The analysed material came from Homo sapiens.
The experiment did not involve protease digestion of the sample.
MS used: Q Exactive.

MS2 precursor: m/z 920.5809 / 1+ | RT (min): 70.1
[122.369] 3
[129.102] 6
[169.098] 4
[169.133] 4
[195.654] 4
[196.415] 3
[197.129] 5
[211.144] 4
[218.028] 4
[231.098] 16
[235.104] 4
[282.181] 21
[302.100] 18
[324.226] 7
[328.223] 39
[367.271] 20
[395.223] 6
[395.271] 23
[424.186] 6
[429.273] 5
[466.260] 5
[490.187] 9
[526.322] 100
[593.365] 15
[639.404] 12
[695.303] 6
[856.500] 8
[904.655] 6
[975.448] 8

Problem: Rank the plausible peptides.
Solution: APIIPTPVL, 99%

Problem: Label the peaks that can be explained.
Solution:
169.098 b2
169.133 internal PV-CO
197.129 internal PV
211.144 internal PI
282.181 b3
324.226 internal PII
328.223 y3
367.271 a4
395.271 b4
429.273 y4
526.322 y5
593.365 b6
639.404 y6

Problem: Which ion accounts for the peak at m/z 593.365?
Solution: The peak at m/z 593.365 belongs to b6, i.e. the first 6 residues (APIIPT), charge 1+.

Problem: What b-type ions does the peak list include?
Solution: b2, b3, b4 and b6.